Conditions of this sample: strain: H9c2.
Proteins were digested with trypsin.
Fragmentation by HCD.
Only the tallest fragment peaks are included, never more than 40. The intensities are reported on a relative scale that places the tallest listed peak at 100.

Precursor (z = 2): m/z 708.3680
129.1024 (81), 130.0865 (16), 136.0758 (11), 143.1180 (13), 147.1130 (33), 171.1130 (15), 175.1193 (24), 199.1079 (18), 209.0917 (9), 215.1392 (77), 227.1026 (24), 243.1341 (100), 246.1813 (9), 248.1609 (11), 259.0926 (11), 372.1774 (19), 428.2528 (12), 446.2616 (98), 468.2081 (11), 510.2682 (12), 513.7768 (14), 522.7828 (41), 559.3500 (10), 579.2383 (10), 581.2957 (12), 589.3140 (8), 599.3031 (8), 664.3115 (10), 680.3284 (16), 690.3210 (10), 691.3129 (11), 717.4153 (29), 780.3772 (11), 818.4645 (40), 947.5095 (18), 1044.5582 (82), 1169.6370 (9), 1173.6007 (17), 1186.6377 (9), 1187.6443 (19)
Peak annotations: y1 +K (147.1130), y2 +T (248.1609), y4 +PT (446.2616), y5 +I (559.3500), y7 +GT (717.4153), y8 +T (818.4645), y9 +E (947.5095), y10 +P (1044.5582), y10^2 (522.7828), y11 +E (1173.6007), b2 +LE (243.1341), b3 +E (372.1774), y1-H2O (129.1024), y1-NH3 (130.0865), y4-H2O (428.2528), y10-H2O^2 (513.7768), a2 (215.1392), internal PT-CO (171.1130), internal PT (199.1079), internal EP-H2O (209.0917), internal EP (227.1026), internal EE (259.0926), internal PETGTI (599.3031)
Assignment: LEEPETGTIPTTK (99%)
Chemical formula: C61H102N14O24
Error: +1.6 ppm
Intensity explained: 79%
Cleavages seen: 9 of 12
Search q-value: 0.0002
Stretches of unproven order: L1-E2, G7-T8, P10-T11